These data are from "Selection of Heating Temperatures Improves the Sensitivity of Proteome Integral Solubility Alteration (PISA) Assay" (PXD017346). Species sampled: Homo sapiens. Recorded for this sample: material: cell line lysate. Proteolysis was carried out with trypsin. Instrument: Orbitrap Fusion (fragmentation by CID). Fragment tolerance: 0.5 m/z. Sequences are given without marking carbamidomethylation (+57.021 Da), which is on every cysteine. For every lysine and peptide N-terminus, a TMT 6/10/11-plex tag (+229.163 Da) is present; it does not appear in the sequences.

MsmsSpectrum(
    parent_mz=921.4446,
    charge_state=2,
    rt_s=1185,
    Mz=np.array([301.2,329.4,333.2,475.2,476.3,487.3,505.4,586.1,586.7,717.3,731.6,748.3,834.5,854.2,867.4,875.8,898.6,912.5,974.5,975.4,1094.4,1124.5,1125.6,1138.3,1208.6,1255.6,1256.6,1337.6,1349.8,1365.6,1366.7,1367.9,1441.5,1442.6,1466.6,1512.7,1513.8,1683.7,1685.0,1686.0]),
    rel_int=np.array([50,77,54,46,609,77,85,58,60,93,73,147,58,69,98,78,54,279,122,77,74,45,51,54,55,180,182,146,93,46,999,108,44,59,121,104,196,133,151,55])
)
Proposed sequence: MDPNFMENEEK (0.99)
Modified residues: only the fixed ones | Molecular formula: C73[13C]8H126N16[15N]2O26S2 | Calculated mass: 1840.8741 Da | Mass error: +0.3 ppm | Matched intensity: 55% | Source protein: Pre-mRNA-splicing factor CWC22 homolog (CWC22, Q9HCG8) | Location: 387-397 | Neutral mass: 1840.875 Da | Stretches of unproven order: M1-D2, P3-F5, M6-E7
Annotation: y2 505.4 | y4 748.3 | y9 1366.7 | b2 476.3 | b5 834.5 | b7 1094.4 | b8 1208.6 | b9 1337.6 | b10 1466.6 | y2-H2O 487.3 | a1 333.2 | p-H2O(2+) 912.5 | y9 isotope 1367.9